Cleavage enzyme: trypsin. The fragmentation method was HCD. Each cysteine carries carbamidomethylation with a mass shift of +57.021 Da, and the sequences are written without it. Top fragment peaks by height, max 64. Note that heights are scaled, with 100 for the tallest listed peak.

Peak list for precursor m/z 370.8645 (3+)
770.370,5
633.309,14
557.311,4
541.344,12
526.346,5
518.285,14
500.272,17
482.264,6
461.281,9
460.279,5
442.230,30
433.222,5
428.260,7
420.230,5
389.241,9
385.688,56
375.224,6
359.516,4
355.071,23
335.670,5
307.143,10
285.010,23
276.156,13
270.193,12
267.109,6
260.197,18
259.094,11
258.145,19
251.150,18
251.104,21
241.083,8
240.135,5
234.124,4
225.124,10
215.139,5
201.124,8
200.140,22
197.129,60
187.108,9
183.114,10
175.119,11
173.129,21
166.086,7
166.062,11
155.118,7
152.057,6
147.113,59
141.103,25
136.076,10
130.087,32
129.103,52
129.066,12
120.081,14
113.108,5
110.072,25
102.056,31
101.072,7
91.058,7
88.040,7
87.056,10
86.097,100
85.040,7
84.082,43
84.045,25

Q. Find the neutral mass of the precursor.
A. The value is 1109.572 Da, the product of (m/z − 1.00728) and 3.

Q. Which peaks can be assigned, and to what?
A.
84.045 → immonium E-H2O
84.082 → immonium K-NH3
86.097 → immonium L/I
87.056 → a1
102.056 → immonium E
110.072 → immonium H
129.103 → y1-H2O
130.087 → y1-NH3
147.113 → y1
200.140 → a2
258.145 → y2-H2O
276.156 → y2
375.224 → y3
385.688 → y6++
433.222 → y7-H2O++
442.230 → y7++
633.309 → y5
770.370 → y6

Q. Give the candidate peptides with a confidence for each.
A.
* NIIHEEVEK - confident, 99%

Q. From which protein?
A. Interferon-induced GTP-binding protein Mx2 (MX2, P20592), residues 474 to 482.

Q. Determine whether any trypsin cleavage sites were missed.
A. No missed cleavages.

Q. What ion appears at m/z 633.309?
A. m/z 633.309 is labelled y5, which refers to the last 5 residues (EEVEK), charge 1+.